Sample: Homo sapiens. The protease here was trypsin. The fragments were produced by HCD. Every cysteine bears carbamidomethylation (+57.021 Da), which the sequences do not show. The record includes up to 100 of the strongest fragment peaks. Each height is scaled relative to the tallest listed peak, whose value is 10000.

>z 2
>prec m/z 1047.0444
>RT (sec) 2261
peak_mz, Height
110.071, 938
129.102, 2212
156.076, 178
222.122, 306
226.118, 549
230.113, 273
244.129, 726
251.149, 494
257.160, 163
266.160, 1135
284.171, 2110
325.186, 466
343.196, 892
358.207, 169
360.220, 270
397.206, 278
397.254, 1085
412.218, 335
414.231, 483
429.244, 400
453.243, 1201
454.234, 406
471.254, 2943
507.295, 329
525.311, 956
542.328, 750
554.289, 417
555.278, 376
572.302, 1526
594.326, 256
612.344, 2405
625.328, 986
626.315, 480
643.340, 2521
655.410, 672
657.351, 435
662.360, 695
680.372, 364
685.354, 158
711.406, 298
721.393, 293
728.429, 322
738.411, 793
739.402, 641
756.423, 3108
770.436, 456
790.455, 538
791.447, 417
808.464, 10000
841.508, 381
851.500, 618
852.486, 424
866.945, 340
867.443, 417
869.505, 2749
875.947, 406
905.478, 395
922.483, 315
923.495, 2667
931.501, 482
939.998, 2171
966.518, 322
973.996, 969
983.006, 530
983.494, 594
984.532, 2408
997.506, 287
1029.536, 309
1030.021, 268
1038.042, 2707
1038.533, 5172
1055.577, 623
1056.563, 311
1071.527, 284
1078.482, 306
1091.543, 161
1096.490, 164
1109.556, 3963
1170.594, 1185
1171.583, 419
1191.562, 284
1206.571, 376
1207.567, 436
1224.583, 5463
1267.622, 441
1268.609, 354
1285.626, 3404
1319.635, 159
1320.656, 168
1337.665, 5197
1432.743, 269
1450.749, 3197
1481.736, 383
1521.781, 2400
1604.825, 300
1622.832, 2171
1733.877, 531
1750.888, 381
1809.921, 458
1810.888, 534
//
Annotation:
imm H: 110.071
y1-H2O: 129.102
int. QT: 230.113
int. DK: 244.129
int. LH: 251.149
int. KQ: 257.160
y2-H2O: 266.160
y2: 284.171
b3-H2O: 325.186
b3: 343.196
int. KQT: 358.207
y3: 397.254
int. PVSQ: 412.218
int. QTAL: 414.231
int. KQTA: 429.244
b4-H2O: 453.243
b4-NH3: 454.234
b4: 471.254
y4: 525.311
b5-H2O: 554.289
y10²⁺: 555.278
b5: 572.302
y5-H2O: 594.326
y5: 612.344
b6-H2O: 625.328
b6-NH3: 626.315
b6: 643.340
int. PVSQLH: 662.360
y6: 711.406
a7: 728.429
b7-H2O: 738.411
b7-NH3: 739.402
b7: 756.423
y7-H2O: 790.455
y7-NH3: 791.447
y7: 808.464
a8: 841.508
b8-H2O: 851.500
b8-NH3: 852.486
y16-H2O²⁺: 866.945
y16-NH3²⁺: 867.443
b8: 869.505
y16²⁺: 875.947
y8: 923.495
y17²⁺: 939.998
b9-H2O: 966.518
b18²⁺: 973.996
b9: 984.532
y18²⁺: 997.506
prec-H2O²⁺: 1038.042
b10: 1055.577
y10-H2O: 1091.543
y10: 1109.556
b11: 1170.594
y11-H2O: 1206.571
y11-NH3: 1207.567
y11: 1224.583
b12-H2O: 1267.622
b12-NH3: 1268.609
b12: 1285.626
y12: 1337.665
y13-H2O: 1432.743
y13: 1450.749
b14: 1481.736
y14: 1521.781
y15-H2O: 1604.825
y15: 1622.832
y16-NH3: 1733.877
y16: 1750.888
b17: 1809.921
Call: VDKQTALLDADDPVSQLHK [0.99]
Modified residues: none; Elemental formula: C90H149N25O32; Theoretical neutral mass: 2092.0800 Da; Mass error: -2.8 ppm; Backbone bonds with an ion: 18 of 18